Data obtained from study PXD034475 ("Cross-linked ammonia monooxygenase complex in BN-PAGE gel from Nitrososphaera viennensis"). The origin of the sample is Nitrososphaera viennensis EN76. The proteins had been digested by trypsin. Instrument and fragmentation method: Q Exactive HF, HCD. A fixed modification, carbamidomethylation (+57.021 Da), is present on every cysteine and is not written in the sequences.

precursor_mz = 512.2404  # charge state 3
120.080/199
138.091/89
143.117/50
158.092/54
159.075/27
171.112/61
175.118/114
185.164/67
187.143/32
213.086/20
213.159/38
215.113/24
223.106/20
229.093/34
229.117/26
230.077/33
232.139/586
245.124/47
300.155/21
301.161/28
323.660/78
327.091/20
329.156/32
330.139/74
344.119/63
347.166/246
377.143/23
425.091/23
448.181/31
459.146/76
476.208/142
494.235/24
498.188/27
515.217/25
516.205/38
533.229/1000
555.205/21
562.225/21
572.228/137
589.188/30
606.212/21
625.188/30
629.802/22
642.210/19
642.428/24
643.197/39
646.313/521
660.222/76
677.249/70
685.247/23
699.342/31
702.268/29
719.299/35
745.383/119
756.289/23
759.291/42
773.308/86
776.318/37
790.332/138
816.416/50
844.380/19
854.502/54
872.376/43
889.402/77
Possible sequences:
#1 IDNNDFAVIGEN(+0.98)GR - 99%
Chemical formula: C64H99N19O25; Cleavages seen: 10 of 13; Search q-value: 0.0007; From protein: Copper resistance protein CopC/CopD (NVIE_014300, A0A060HK45); Location: 80-93; Order not shown by the fragments: I1-D2, N3-D5
Assignments:
120.080: imm. F
143.117: int(AV-CO)
158.092: y1-NH3
171.112: int(AV)
175.118: y1
185.164: int(VI-CO)
213.159: int(VI)
215.113: y2-NH3
229.093: int(NN)
229.117: b2
230.077: int(DN)
232.139: y2
300.155: int(IGE)
323.660: y6++
329.156: y3-H2O
330.139: y3-NH3
344.119: int(DNN)
347.166: y3
377.143: int(NDF)
448.181: int(NDFA)
459.146: int(DNND)
476.208: y4
515.217: y5-H2O
516.205: y5-NH3
533.229: y5
555.205: b5-NH3
572.228: b5
646.313: y6
702.268: b6-NH3
719.299: b6
745.383: y7
773.308: b7-NH3
790.332: b7
816.416: y8
872.376: b8-NH3
889.402: b8